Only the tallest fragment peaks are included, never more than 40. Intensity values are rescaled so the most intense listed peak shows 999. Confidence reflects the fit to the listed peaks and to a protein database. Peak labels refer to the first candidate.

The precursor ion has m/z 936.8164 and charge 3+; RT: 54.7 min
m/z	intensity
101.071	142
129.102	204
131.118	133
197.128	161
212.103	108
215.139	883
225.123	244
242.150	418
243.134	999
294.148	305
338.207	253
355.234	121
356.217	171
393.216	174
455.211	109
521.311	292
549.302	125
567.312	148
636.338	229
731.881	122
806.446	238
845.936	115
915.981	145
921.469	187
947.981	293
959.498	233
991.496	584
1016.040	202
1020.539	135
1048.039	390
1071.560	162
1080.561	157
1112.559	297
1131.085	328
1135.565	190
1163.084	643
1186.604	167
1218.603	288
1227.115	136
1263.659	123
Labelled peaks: 294.148 = y2 +M[Oxidation]K, 393.216 = y3 +V, 521.311 = y4 +K, 636.338 = y5 +D, 806.446 = y7 +AV, 921.469 = y8 +D, 1020.539 = y9 +V, 1135.565 = y10 +D, 1263.659 = y11 +K, 731.881 = y13²⁺ +AQ, 845.936 = y15²⁺ +LD, 947.981 = y17²⁺ +GF, 991.496 = y18²⁺ +S, 1048.039 = y19²⁺ +L, 1112.559 = y20²⁺ +E, 1163.084 = y21²⁺ +T, 1227.115 = y22²⁺ +Q, 243.134 = b2 +EL, 356.217 = b3 +L, 129.102 = y1-H2O, 1071.560 = y10-CH4SO, 915.981 = y17-CH4SO²⁺, 959.498 = y18-CH4SO²⁺, 1016.040 = y19-CH4SO²⁺, 1080.561 = y20-CH4SO²⁺, 1131.085 = y21-CH4SO²⁺, 1218.603 = y22-NH3²⁺, 225.123 = b2-H2O, 338.207 = b3-H2O, 567.312 = b5-H2O, 215.139 = a2, 242.150 = int. LQ, 355.234 = int. LLQ, 101.071 = Imm-Q
Matches:
1. ELLQTELSGFLDAQKDVDAVDKVM[Oxidation]K	0.99
PTMs: oxidation on M24
Calculated mass: 2807.4263 Da
Error: +0.4 ppm
Share of listed intensity explained: 92%
Bond coverage: 18 of 24
Organism: Homo sapiens
Neutral mass: 2807.427 Da
Residues the ladder does not order: E1-L2, G9-F10, L11-D12, A13-Q14, A19-V20, M24-K25

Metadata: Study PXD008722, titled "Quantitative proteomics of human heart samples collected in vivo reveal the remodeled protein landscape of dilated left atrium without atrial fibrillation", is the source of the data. Derived from Homo sapiens. The sample: material: right atrium biopsy; clinical group: mitral valve regurgitation; fraction: 4. The digesting enzyme was trypsin. Note that the data were acquired on Q Exactive with HCD fragmentation.